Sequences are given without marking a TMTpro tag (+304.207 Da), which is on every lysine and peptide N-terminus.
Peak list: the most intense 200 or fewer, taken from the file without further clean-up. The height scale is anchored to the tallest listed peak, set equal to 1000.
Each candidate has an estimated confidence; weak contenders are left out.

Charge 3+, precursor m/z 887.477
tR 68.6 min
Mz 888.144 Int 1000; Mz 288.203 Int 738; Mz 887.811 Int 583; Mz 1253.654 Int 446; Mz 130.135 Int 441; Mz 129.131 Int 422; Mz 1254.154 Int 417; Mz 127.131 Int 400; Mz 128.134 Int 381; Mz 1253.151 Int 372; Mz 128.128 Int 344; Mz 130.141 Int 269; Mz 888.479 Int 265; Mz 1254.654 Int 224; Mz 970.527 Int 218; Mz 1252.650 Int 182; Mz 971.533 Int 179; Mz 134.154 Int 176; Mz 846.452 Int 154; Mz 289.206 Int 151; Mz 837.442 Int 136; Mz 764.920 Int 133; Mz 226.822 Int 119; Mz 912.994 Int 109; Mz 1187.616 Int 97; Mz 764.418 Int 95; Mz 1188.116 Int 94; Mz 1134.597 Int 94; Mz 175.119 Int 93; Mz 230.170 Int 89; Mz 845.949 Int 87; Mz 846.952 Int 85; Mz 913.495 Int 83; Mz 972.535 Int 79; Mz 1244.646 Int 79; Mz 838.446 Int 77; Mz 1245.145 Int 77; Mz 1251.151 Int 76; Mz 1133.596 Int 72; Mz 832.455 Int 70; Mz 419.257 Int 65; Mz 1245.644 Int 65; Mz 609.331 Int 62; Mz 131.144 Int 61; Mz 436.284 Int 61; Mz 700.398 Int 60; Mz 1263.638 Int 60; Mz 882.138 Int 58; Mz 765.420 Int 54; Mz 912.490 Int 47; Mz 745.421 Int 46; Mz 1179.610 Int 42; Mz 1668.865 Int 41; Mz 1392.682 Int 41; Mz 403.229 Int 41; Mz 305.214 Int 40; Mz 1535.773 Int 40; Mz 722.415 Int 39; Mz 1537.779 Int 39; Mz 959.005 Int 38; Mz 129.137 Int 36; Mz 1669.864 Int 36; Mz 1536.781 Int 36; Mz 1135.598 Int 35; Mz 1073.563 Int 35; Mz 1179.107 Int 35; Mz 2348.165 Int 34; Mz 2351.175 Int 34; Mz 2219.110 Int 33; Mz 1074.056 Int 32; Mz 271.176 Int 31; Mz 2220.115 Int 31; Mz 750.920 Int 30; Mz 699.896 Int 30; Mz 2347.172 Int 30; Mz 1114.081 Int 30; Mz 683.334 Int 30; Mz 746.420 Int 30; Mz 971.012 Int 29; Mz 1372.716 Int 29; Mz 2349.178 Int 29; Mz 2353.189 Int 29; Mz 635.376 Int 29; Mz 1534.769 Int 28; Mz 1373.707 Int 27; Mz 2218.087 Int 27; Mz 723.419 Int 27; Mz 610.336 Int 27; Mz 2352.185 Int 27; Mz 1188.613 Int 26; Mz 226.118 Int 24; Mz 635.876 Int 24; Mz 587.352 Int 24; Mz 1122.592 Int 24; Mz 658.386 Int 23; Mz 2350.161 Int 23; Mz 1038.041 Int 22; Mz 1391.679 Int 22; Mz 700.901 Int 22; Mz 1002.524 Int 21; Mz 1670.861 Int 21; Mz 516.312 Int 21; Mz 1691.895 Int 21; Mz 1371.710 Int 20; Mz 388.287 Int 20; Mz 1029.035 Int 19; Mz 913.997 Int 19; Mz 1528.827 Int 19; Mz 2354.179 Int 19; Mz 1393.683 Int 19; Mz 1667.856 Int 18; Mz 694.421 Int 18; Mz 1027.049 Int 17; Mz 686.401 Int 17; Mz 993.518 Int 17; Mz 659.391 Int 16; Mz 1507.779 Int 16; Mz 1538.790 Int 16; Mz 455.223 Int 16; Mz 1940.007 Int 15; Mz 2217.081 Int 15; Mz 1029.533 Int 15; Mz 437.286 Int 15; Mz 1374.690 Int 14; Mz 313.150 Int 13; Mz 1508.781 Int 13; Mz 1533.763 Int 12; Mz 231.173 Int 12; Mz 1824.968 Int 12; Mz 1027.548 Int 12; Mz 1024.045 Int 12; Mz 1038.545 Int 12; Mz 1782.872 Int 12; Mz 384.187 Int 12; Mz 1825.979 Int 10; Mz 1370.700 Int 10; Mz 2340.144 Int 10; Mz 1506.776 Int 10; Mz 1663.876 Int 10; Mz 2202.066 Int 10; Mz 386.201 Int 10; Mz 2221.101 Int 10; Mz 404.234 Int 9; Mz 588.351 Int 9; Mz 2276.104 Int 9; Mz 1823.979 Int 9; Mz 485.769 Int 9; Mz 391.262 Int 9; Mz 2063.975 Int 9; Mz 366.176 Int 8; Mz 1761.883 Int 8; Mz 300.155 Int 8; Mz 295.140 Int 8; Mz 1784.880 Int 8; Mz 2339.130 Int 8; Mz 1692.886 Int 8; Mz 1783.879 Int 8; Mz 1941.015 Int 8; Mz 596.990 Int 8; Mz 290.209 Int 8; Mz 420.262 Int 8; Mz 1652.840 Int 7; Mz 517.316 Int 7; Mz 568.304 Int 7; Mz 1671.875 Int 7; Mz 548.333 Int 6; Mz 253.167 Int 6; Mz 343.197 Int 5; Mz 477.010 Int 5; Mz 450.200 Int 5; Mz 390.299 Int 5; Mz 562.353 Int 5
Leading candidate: NW(+3.99)IDKEEYPQSAAIDLR
Posterior probability: 0.90
Mods: oxidation to kynurenine on W2
Elemental formula: C106[13C]14H188N26[15N]4O37
Cleavages seen: 15 of 16
Order not fixed by the main ion series: P9-Q10
Fragment annotation:
  127.131 reporter
  128.128 reporter
  128.134 reporter
  129.131 reporter
  129.137 reporter
  130.135 reporter
  130.141 reporter
  131.144 reporter
  134.154 reporter
  175.119 y1
  226.118 PQ internal
  271.176 y2-NH3
  288.203 y2
  289.206 y2 iso1
  290.209 y2 iso2
  295.140 PQS-H2O internal
  300.155 AID internal
  305.214 tag ion
  313.150 PQS internal
  343.197 SAAI internal
  384.187 PQSA internal
  386.201 y3-NH3
  391.262 a1
  403.229 y3
  404.234 y3 iso1
  419.257 b1
  420.262 b1 iso1
  455.223 PQSAA internal
  485.769 y9^2+
  516.312 y4
  517.316 y4 iso1
  548.333 DK internal
  562.353 KE internal
  568.304 PQSAAI internal
  587.352 y5
  588.351 y5 iso1
  609.331 b2
  610.336 b2 iso1
  635.376 b5^2+
  635.876 b5^2+ iso1
  658.386 y6
  659.391 y6 iso1
  694.421 a3
  699.896 b6^2+
  722.415 b3
  723.419 b3 iso1
  745.421 y7
  746.420 y7 iso1
  764.418 b7^2+
  764.920 b7^2+ iso1
  765.420 b7^2+ iso2
  837.442 b4
  838.446 b4 iso1
  845.949 b8^2+
  846.452 b8^2+ iso1
  846.952 b8^2+ iso2
  912.490 y13^2+
  970.527 y9
  971.533 y9 iso1
  972.535 y9 iso2
  1029.035 b12-NH3^2+
  1029.533 b12-NH3^2+ iso1
  1133.596 y10
  1134.597 y10 iso1
  1135.598 y10 iso2
  1391.679 y12
  1823.979 y13
  1824.968 y13 iso1
  1825.979 y13 iso2

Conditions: The proteins underwent trypsin digestion. Acquisition was done on Orbitrap Fusion Lumos.